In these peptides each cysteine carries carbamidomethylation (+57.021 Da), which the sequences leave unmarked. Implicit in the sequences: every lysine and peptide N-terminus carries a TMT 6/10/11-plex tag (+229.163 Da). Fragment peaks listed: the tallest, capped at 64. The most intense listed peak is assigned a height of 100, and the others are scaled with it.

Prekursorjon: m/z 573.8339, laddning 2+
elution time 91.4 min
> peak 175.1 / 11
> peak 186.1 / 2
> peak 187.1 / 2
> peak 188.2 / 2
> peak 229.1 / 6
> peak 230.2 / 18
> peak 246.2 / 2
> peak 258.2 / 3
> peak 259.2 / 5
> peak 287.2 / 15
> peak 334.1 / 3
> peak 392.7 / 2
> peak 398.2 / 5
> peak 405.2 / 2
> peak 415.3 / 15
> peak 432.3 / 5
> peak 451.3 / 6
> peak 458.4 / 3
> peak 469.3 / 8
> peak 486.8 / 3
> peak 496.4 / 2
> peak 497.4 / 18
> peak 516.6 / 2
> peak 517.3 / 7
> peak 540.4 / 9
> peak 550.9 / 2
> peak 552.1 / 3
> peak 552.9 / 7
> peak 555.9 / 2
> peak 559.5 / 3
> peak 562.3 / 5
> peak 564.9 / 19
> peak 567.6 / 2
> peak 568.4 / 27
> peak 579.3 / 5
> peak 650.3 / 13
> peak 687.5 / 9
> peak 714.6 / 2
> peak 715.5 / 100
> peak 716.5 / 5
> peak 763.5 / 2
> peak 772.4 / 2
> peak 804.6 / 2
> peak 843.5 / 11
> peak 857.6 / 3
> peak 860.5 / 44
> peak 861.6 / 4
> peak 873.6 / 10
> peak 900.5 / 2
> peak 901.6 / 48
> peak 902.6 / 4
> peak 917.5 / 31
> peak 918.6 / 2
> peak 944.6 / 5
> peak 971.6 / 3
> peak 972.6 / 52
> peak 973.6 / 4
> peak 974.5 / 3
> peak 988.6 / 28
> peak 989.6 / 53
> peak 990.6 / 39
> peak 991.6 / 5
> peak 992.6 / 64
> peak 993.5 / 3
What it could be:
1. GPIAFWAR, confident
Modifications: only the fixed ones | Elemental formula: C53[13C]4H84N13[15N]O11 | Mass error: -1.4 ppm | Cleavages seen: 7 of 7 | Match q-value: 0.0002 | Protein: Melanoma-associated antigen D2 (MAGED2, Q9UNF1) | Protein's organism: Homo sapiens | Order taken from the database: none
Marked peaks:
> peak 175.1 / 11 y1
> peak 186.1 / 2 unassigned
> peak 187.1 / 2 unassigned
> peak 188.2 / 2 unassigned
> peak 229.1 / 6 y2-NH3
> peak 230.2 / 18 unassigned
> peak 246.2 / 2 y2
> peak 258.2 / 3 unassigned
> peak 259.2 / 5 a1
> peak 287.2 / 15 b1
> peak 334.1 / 3 unassigned
> peak 392.7 / 2 unassigned
> peak 398.2 / 5 unassigned
> peak 405.2 / 2 unassigned
> peak 415.3 / 15 y3-NH3
> peak 432.3 / 5 y3
> peak 451.3 / 6 unassigned
> peak 458.4 / 3 unassigned
> peak 469.3 / 8 a3
> peak 486.8 / 3 unassigned
> peak 496.4 / 2 unassigned
> peak 497.4 / 18 b3
> peak 516.6 / 2 unassigned
> peak 517.3 / 7 unassigned
> peak 540.4 / 9 a4
> peak 550.9 / 2 unassigned
> peak 552.1 / 3 unassigned
> peak 552.9 / 7 unassigned
> peak 555.9 / 2 unassigned
> peak 559.5 / 3 unassigned
> peak 562.3 / 5 y4-NH3
> peak 564.9 / 19 p-H2O^2
> peak 567.6 / 2 unassigned
> peak 568.4 / 27 b4
> peak 579.3 / 5 y4
> peak 650.3 / 13 y5
> peak 687.5 / 9 a5
> peak 714.6 / 2 unassigned
> peak 715.5 / 100 b5
> peak 716.5 / 5 b5 isotope
> peak 763.5 / 2 y6
> peak 772.4 / 2 unassigned
> peak 804.6 / 2 unassigned
> peak 843.5 / 11 y7-NH3
> peak 857.6 / 3 unassigned
> peak 860.5 / 44 y7
> peak 861.6 / 4 y7 isotope
> peak 873.6 / 10 a6
> peak 900.5 / 2 unassigned
> peak 901.6 / 48 b6
> peak 902.6 / 4 b6 isotope
> peak 917.5 / 31 unassigned
> peak 918.6 / 2 unassigned
> peak 944.6 / 5 a7
> peak 971.6 / 3 unassigned
> peak 972.6 / 52 b7
> peak 973.6 / 4 b7 isotope
> peak 974.5 / 3 unassigned
> peak 988.6 / 28 unassigned
> peak 989.6 / 53 unassigned
> peak 990.6 / 39 unassigned
> peak 991.6 / 5 unassigned
> peak 992.6 / 64 unassigned
> peak 993.5 / 3 unassigned

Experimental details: The sample analysed here came from Homo sapiens. Sample conditions: fraction: 2. The enzyme used for digestion was trypsin. Instrument used: Orbitrap Fusion Lumos. Fragmentation used: CID. The fragment scans are low resolution (about ±0.5 m/z).